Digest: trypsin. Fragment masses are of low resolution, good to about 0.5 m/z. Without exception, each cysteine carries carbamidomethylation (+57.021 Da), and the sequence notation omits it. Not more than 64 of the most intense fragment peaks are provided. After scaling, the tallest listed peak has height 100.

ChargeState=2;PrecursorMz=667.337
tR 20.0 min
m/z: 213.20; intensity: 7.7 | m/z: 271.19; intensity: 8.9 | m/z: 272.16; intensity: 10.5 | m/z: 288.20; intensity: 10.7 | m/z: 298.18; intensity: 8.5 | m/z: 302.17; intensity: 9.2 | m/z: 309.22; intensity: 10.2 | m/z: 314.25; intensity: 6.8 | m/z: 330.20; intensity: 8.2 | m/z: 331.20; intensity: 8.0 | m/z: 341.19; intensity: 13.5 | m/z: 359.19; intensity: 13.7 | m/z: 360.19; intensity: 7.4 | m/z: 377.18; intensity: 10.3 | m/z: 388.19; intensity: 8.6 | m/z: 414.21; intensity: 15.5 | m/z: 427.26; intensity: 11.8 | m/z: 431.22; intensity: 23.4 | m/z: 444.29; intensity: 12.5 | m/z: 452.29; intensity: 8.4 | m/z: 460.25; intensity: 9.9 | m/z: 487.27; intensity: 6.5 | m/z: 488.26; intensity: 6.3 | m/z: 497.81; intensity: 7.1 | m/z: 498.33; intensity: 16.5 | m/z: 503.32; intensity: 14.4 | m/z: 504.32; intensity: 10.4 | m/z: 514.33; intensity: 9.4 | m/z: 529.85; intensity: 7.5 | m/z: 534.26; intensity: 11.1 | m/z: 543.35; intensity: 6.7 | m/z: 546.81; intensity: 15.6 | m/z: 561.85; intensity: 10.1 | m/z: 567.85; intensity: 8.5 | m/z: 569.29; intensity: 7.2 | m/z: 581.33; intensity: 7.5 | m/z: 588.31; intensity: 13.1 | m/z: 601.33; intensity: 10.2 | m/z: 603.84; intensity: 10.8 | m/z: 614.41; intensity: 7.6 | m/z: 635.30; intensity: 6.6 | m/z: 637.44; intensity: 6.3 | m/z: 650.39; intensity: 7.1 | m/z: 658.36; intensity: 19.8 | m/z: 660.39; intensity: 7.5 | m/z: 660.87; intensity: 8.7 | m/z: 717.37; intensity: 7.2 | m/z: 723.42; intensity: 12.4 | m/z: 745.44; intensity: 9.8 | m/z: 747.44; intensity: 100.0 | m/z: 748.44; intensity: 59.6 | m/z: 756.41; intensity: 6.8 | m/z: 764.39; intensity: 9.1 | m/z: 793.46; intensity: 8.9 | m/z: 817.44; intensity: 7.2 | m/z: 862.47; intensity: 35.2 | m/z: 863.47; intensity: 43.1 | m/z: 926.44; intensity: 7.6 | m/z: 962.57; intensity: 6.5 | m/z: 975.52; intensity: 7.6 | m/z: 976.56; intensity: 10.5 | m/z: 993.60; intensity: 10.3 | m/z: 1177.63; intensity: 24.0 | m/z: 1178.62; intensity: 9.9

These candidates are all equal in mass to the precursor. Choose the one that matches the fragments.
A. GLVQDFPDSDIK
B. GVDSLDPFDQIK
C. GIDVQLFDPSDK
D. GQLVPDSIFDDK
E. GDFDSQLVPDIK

Option B: GVDSLDPFDQIK. Ion types: b and y; matched: 1 for A, 11 for B, 0 for C, 2 for D and 3 for E.

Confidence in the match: 99%
Explained peaks:
388.19	y3
503.32	y4
650.39	y5
747.44	y6
862.47	y7
975.52	y8
1177.63	y10
272.16	b3
359.19	b4
341.19	b4-H2O
569.29	b6-H2O
444.29	a5
658.36	prec-H2O++
748.44	y6 13C
1178.62	y10 13C